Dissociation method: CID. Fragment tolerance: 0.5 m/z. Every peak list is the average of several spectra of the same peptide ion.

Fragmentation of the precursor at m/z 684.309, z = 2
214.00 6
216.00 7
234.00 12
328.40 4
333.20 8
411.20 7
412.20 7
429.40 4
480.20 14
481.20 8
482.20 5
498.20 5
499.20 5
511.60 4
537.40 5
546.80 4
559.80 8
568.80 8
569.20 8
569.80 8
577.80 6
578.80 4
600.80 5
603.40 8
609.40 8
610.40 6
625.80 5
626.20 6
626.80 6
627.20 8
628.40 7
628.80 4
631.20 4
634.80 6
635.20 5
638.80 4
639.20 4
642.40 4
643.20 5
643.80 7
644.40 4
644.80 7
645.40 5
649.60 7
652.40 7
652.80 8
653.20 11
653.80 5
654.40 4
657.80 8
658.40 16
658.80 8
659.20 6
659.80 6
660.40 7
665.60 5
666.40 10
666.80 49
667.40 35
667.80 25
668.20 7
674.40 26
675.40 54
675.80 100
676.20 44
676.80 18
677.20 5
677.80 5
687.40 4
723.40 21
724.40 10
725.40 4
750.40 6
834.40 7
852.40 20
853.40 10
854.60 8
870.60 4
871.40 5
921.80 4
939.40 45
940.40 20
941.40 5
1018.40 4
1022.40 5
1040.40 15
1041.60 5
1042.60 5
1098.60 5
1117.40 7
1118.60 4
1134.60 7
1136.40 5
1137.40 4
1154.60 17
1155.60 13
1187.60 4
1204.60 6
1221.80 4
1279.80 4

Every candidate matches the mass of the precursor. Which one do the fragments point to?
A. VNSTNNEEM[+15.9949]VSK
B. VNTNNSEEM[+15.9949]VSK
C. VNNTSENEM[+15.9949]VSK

C
A count of matched b and y ions gives 11 for A, 12 for B and 17 for C.

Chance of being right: 0.99
Fragment ions:
- y2, 234.00
- y3, 333.20
- b4-H2O, 411.20
- y4, 480.20
- b5-H2O, 498.20
- y10-H2O^2, 568.80
- y5, 609.40
- b6-H2O, 627.20
- b6, 645.40
- p-H2O^2, 675.40
- y6, 723.40
- y6 M+1, 724.40
- y7-H2O, 834.40
- y7, 852.40
- y7 M+1, 853.40
- b8-NH3, 871.40
- y8, 939.40
- y8 M+1, 940.40
- b9-NH3, 1018.40
- y9-H2O, 1022.40
- y9, 1040.40
- y9 M+1, 1041.60
- b10-NH3, 1117.40
- b10-NH3 M+1, 1118.60
- b10, 1134.60
- y10-H2O, 1136.40
- y10, 1154.60
- y10 M+1, 1155.60